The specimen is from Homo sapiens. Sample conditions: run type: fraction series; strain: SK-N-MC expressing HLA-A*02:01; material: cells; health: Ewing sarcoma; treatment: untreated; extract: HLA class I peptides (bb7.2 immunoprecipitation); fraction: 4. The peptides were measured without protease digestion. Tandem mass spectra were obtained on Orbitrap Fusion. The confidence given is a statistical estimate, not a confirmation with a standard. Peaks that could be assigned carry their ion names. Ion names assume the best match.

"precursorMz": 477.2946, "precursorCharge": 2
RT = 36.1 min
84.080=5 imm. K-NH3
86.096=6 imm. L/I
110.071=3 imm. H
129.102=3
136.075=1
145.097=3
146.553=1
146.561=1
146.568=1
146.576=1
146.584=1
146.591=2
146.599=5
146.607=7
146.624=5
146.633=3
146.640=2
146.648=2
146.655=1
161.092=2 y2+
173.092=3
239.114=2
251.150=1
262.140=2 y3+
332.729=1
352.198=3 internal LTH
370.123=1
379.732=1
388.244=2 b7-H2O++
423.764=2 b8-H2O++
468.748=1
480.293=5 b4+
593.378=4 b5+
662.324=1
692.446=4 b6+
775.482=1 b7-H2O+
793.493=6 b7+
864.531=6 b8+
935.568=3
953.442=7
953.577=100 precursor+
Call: KLTHLVTAA
Confidence: secure, 99%
PTMs: none
Elemental formula: C43H76N12O12
Calculated monoisotopic mass: 952.5706 Da
Intensity explained: 71%
Bonds covered: 5 of 8
Organism: Homo sapiens
Order not shown by the fragments: K1-H4